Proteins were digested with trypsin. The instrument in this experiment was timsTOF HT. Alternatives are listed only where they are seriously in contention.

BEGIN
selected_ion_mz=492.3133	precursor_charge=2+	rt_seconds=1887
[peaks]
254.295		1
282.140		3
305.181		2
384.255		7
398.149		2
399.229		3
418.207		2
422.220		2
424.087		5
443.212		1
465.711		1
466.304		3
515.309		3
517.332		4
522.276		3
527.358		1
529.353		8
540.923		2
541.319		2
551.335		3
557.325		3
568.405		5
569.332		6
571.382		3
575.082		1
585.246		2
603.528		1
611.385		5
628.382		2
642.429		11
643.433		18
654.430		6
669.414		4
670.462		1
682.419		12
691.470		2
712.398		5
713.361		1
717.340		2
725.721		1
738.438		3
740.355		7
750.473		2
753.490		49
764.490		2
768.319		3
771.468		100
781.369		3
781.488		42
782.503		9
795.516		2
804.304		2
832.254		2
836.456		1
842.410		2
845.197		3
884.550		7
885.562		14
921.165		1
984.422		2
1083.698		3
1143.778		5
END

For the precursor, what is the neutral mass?
The calculation (m/z − 1.00728) × 2 returns 982.612 Da.

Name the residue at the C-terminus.
Alanine, symbol A.

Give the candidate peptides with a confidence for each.
1. VIEIRGILA 99%

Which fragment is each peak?
b5 611.39; y6 642.43; a7 753.49; y7 771.47; b7 781.49; y8 884.55

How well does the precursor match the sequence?
Theoretical m/z 492.3160; mass error -5.6 ppm.

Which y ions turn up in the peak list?
y6, y7 and y8.

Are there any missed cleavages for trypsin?
Cleavage did not occur after R5; the total is 1.